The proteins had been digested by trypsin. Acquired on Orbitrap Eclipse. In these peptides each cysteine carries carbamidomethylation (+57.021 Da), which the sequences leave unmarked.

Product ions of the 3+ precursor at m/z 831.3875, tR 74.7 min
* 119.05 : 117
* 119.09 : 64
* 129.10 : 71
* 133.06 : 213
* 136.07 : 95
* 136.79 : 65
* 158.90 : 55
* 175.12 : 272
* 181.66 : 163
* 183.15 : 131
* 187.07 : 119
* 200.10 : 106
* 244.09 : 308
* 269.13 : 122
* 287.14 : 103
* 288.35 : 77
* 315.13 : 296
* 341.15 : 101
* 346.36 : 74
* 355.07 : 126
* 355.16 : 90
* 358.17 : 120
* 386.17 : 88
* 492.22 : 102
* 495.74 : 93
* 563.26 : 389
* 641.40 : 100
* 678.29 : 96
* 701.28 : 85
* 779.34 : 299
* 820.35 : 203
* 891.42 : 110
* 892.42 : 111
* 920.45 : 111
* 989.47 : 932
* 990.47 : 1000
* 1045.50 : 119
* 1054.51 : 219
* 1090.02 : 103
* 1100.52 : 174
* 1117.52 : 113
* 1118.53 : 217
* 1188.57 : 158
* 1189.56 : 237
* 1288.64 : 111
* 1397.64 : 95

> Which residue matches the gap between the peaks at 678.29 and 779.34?
The gap comes to 101.05. The residue that fits is threonine (T), residue mass 101.05.

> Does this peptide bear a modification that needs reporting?
Nope.

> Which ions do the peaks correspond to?
175.12 -> y1 +R, 563.26 -> y4 +CLD, 678.29 -> y5 +D, 779.34 -> y6 +T, 892.42 -> y7 +L, 989.47 -> y8 +P, 1117.52 -> y9 +Q, 1188.57 -> y10 +A, 187.07 -> b2 +AD, 244.09 -> b3 +G, 315.13 -> b4 +A, 386.17 -> b5 +A, 1045.50 -> y19-NH3²⁺, 287.14 -> a4, 200.10 -> int AQ, 355.16 -> int PAAD, 492.22 -> int PAADH, 990.47 -> y8+i

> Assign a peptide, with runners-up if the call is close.
ADGAAPAADHAEQVAQPLTDCLDR (prob. 0.99)

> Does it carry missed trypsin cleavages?
There are none.